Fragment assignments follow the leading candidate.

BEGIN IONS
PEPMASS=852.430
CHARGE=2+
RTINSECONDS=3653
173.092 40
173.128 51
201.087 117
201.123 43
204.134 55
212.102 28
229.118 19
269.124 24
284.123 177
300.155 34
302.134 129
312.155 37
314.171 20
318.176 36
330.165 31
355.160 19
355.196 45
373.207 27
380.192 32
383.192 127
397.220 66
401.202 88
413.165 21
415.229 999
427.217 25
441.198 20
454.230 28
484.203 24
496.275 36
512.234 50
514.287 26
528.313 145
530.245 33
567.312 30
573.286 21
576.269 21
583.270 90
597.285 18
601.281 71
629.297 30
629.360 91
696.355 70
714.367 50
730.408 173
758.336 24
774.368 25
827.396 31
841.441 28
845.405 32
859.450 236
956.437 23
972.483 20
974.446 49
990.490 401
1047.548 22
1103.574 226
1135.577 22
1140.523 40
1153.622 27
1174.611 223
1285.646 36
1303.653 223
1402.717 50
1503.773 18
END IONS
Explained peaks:
mz,ion
173.092,a2
173.128,internal TV-CO
201.087,b2
201.123,internal TV
204.134,y2
212.102,internal PN
229.118,internal VE
269.124,internal PNG
284.123,b3-H2O
300.155,internal VEA
302.134,b3
312.155,internal ETV-H2O
314.171,internal EAL
318.176,y3
330.165,internal ETV
373.207,a4
383.192,b4-H2O
397.220,y4-H2O
401.202,b4
415.229,y4
512.234,b5-H2O
528.313,y5
530.245,b5
573.286,a6
583.270,b6-H2O
601.281,b6
629.360,y6
696.355,b7-H2O
714.367,b7
730.408,y7
827.396,b8-H2O
841.441,y8-H2O
845.405,b8
859.450,y8
956.437,b9-H2O
972.483,y9-H2O
974.446,b9
990.490,y9
1103.574,y10
1174.611,y11
1285.646,y12-H2O
1303.653,y12
1402.717,y13
1503.773,y14
Candidates:
1) AETVEALMETTLPNGK	firm, 99%
Modifications: none
Cleavages seen: 13 of 15
Protein's organism: Staphylococcus aureus
Order not fixed by the main ion series: A1-E2, G15-K16

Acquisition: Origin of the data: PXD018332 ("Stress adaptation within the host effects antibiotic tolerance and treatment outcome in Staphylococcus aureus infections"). The biological source of the sample is Staphylococcus aureus. Insoluble protein fraction digested with trypsin by microwave-assisted digestion (60°C, 30 min), dried, dissolved in 0.1% formic acid; nanoAcquity UPLC coupled to Q Exactive, HCD fragmentation. Sample conditions: extract: insoluble protein fraction, trypsin digest. The peptides result from digestion with trypsin. Mass spectrometer: Q Exactive.